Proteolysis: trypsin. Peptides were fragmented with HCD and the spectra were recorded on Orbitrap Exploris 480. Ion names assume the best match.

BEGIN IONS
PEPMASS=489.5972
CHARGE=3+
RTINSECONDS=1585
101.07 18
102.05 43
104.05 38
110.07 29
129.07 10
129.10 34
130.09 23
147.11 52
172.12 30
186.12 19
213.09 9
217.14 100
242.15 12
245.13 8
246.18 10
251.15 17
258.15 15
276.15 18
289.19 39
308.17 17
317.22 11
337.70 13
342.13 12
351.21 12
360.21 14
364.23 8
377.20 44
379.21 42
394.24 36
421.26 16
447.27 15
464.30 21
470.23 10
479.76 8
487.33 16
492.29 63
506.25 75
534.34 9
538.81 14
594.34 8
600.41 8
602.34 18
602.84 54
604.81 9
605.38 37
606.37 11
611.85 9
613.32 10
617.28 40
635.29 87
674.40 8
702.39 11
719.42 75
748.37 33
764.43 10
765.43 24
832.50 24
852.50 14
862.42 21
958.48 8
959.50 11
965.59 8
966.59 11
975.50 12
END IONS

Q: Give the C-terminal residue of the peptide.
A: That is lysine (K).

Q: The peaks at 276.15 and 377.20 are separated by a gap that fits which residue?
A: Measured gap 101.05 versus residue mass 101.05: a match to threonine (T).

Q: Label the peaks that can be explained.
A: 147.11: y1 | 276.15: y2 | 377.20: y3 | 506.25: y4 | 635.29: y5 | 748.37: y6 | 862.42: y7 | 975.50: y8 | 613.32: y10++ | 129.07: b2 | 242.15: b3 | 379.21: b4 | 492.29: b5 | 605.38: b6 | 719.42: b7 | 360.21: b7++ | 832.50: b8 | 129.10: y1-H2O | 130.09: y1-NH3 | 258.15: y2-H2O | 617.28: y5-H2O | 604.81: y10-NH3++ | 702.39: b7-NH3 | 101.07: a2 | 351.21: a4 | 464.30: a5 | 251.15: int. IH | 308.17: int. GIH | 364.23: int. IHI | 421.26: int. GIHI | 102.05: E immonium | 110.07: H immonium

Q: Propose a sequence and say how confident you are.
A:
- AGIHIINLEETEK 90%
Probable co-eluting peptide: MIQQIDHIGIAVK (3+), giving 245.13: b2 | 246.18: y2 | 317.22: y3 | 487.33: y5 | 600.41: y6 | 852.50: y8